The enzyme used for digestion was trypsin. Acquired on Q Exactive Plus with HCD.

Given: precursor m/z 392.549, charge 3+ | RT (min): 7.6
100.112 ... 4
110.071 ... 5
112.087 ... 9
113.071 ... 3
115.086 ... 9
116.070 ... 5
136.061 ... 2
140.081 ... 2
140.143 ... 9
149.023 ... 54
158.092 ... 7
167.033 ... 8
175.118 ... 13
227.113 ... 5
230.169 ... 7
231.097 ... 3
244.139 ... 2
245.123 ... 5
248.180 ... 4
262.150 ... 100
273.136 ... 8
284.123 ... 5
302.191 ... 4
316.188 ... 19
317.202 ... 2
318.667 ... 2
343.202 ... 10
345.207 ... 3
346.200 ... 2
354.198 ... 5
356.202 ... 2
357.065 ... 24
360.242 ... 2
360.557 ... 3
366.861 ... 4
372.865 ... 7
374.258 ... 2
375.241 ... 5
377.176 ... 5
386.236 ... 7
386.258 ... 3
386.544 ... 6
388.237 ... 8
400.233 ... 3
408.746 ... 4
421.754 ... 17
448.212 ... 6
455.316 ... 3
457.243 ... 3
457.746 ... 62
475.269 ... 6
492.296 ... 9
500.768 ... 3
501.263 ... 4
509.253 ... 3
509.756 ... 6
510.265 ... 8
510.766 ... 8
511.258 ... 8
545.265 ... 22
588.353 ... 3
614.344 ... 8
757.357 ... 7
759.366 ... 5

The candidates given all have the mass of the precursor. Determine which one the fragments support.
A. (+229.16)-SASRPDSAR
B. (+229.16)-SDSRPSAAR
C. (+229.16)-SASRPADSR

The answer is C.

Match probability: 0.99
Ions assigned: 112.087 [imm. R-NH3], 158.092 [y1-NH3], 175.118 [y1], 230.169 [tag ion], 244.139 [y2-H2O], 245.123 [y2-NH3], 262.150 [y2], 273.136 [y5++], 284.123 [int PAD], 316.188 [b4++], 317.202 [b1], 356.202 [b5-NH3++], 360.242 [a2], 377.176 [y3], 386.544 [precursor-H2O+++], 388.237 [b2], 400.233 [b6++], 448.212 [y4], 457.746 [b7++], 475.269 [b3], 501.263 [b8++], 545.265 [y5], 614.344 [b4-NH3]